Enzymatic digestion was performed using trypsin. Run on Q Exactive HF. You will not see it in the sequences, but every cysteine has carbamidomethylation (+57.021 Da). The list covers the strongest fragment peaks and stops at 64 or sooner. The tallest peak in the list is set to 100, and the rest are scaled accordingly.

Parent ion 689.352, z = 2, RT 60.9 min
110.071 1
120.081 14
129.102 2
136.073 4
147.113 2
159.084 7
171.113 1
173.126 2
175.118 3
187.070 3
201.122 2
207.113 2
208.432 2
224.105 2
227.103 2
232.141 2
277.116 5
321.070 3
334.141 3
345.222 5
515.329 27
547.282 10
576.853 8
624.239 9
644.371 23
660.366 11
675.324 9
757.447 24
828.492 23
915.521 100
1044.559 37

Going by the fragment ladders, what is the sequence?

The precursor m/z of 689.352 at charge 2+ translates to a neutral mass of 1376.689 Da.

y-ion ladder, read starting at the C-terminus, from H2O plus a proton (19.018):
y1 175.118: +156.100 = R
y2 232.141: +57.023 = G
y3 345.222: +113.081 = L/I
y5 515.329: +170.107 = possibly A + V, or G + L/I
y6 644.371: +129.042 = E
y7 757.447: +113.076 = L/I
y8 828.492: +71.045 = A
y9 915.521: +87.029 = S
y10 1044.559: +129.038 = E
The gap from the last y ion to the whole peptide (MH+) is 333.14, which corresponds to possibly F + W

b ions: N-terminus first, starting mass one proton (1.007):
b? 187.070: +186.063 = possibly W, or A + D, or E + G
b? 334.141: +147.071 = F

That gives <gap 186.063>FESALE<gap 170.107>LGR; these steps do not settle the rest. Read L as L or I.

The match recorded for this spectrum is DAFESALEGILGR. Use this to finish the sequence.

- DA: calculated 186.064, observed 186.063
- GI: calculated 170.106, observed 170.107
Total: 1376.694 Da calculated, 1376.689 Da from the precursor.

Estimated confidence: 0.99
Peak labels:
| m/z | ion |
|---|---|
| 915.52 | y9 |
| 1044.56 | y10 |
| 515.33 | y5 |
| 757.45 | y7 |
| 644.37 | y6 |
| 828.49 | y8 |
| 120.08 | immonium F |
| 345.22 | y3 |
| 277.12 | FE internal |
| 334.14 | b3 |
| 175.12 | y1 |
| 187.07 | b2 |
| 232.14 | y2 |
| 171.11 | GI internal |